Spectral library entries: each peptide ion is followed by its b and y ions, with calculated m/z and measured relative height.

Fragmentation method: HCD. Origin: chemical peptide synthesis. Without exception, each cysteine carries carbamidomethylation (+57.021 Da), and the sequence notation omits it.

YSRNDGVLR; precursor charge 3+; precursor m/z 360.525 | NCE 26
1. 144.61 <5> = y2^2
2. 175.12 <88> = y1
3. 194.14 <4> = y3^2
4. 204.11 <1> = b3^2
5. 222.65 <1> = y4^2
6. 251.10 <4> = b2
7. 261.13 <3> = b4^2
8. 288.20 <201> = y2
9. 318.64 <8> = b5^2
10. 347.15 <4> = b6^2
11. 387.27 <53> = y3
12. 407.20 <8> = b3
13. 415.24 <80> = y7^2
14. 444.29 <124> = y4
15. 458.75 <999> = y8^2
16. 521.25 <16> = b4
17. 559.32 <18> = y5
18. 636.27 <13> = b5
19. 673.36 <24> = y6
20. 693.30 <59> = b6
21. 792.36 <3> = b7

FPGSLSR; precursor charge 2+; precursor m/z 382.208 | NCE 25
1. 175.12 <13> = y1
2. 245.13 <43> = b2
3. 262.15 <11> = y2
4. 302.15 <6> = b3
5. 308.67 <999> = y6^2
6. 375.24 <17> = y3
7. 389.18 <2> = b4
8. 462.27 <53> = y4
9. 502.27 <3> = b5
10. 519.29 <380> = y5
11. 616.34 <193> = y6

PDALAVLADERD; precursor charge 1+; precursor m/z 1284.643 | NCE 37
1. 213.09 <241> = b2
2. 284.12 <759> = b3
3. 290.15 <284> = y2
4. 397.21 <264> = b4
5. 419.19 <999> = y3
6. 468.25 <483> = b5
7. 534.22 <46> = y4
8. 567.31 <193> = b6
9. 605.25 <46> = y5
10. 718.34 <52> = y6
11. 866.46 <31> = b9
12. 888.44 <34> = y8
13. 1072.56 <422> = y10
14. 1151.61 <58> = b11

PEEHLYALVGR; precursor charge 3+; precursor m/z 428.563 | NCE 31
1. 166.11 <5> = y3^2
2. 175.12 <125> = y1
3. 222.65 <19> = y4^2
4. 227.10 <48> = b2
5. 232.14 <180> = y2
6. 247.11 <119> = b4^2
7. 303.65 <127> = b5^2
8. 331.21 <440> = y3
9. 339.70 <8> = y6^2
10. 356.15 <110> = b3
11. 385.18 <140> = b6^2
12. 420.70 <65> = b7^2
13. 444.29 <507> = y4
14. 464.77 <97> = y8^2
15. 493.20 <650> = b4
16. 515.33 <999> = y5
17. 529.29 <16> = y9^2
18. 593.81 <47> = y10^2
19. 606.29 <337> = b5
20. 678.39 <669> = y6
21. 769.35 <50> = b6
22. 791.48 <154> = y7
23. 840.39 <77> = b7
24. 928.54 <13> = y8
25. 953.47 <15> = b8

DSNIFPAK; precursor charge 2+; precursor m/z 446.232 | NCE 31
1. 147.11 <179> = y1
2. 203.07 <140> = b2
3. 218.15 <150> = y2
4. 231.64 <2> = y4^2
5. 288.18 <4> = y5^2
6. 315.20 <999> = y3
7. 317.11 <126> = b3
8. 430.19 <29> = b4
9. 462.27 <469> = y4
10. 575.36 <111> = y5
11. 577.26 <4> = b5
12. 689.40 <126> = y6
13. 776.43 <9> = y7

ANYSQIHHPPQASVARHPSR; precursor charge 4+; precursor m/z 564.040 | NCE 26
1. 175.12 <33> = y1
2. 186.09 <353> = b2
3. 349.15 <99> = b3
4. 359.20 <9> = y3
5. 434.91 <362> = y12^3
6. 436.18 <16> = b4
7. 476.23 <15> = b8^2
8. 480.59 <114> = y13^3
9. 496.26 <12> = y4
10. 526.28 <177> = y14^3
11. 603.33 <83> = y11^2
12. 606.66 <152> = y16^3
13. 635.67 <872> = y17^3
14. 651.85 <485> = y12^2
15. 652.36 <270> = y5
16. 690.02 <999> = y18^3
17. 693.68 <19> = b19^3
18. 720.38 <131> = y13^2
19. 728.04 <198> = y19^3
20. 788.91 <41> = y14^2
21. 814.38 <19> = b7
22. 951.44 <53> = b8

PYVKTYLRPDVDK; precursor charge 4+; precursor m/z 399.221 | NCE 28
1. 147.11 <445> = y1
2. 244.65 <44> = b4^2
3. 261.12 <514> = b2
4. 262.14 <111> = y2
5. 295.17 <127> = b5^2
6. 335.85 <84> = y8^3
7. 360.19 <265> = b3
8. 361.21 <224> = y3
9. 365.20 <74> = y6^2
10. 369.53 <69> = y9^3
11. 411.89 <250> = b10^3
12. 412.23 <290> = y10^3
13. 421.74 <845> = y7^2
14. 444.92 <55> = b11^3
15. 445.25 <227> = y11^3
16. 483.26 <290> = b12^3
17. 488.29 <124> = b4
18. 499.61 <999> = y12^3
19. 503.27 <947> = y8^2
20. 511.30 <65> = b8^2
21. 553.80 <672> = y9^2
22. 573.29 <108> = y5
23. 617.33 <157> = b10^2
24. 617.84 <910> = y10^2
25. 666.87 <69> = b11^2
26. 667.38 <267> = y11^2
27. 842.47 <43> = y7

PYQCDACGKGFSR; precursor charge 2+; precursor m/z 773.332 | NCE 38
1. 175.12 <227> = y1
2. 261.12 <563> = b2
3. 262.15 <128> = y2
4. 389.18 <247> = b3
5. 406.20 <64> = y7^2
6. 409.22 <87> = y3
7. 441.72 <79> = y8^2
8. 466.24 <498> = y4
9. 499.23 <32> = y9^2
10. 549.21 <51> = b4
11. 579.24 <104> = y10^2
12. 594.34 <142> = y5
13. 643.27 <54> = y11^2
14. 651.36 <463> = y6
15. 664.24 <65> = b5
16. 686.28 <18> = b12^2
17. 724.81 <106> = y12^2
18. 811.39 <414> = y7
19. 882.43 <999> = y8
20. 997.45 <530> = y9
21. 1157.48 <968> = y10
22. 1285.54 <478> = y11
23. 1448.60 <220> = y12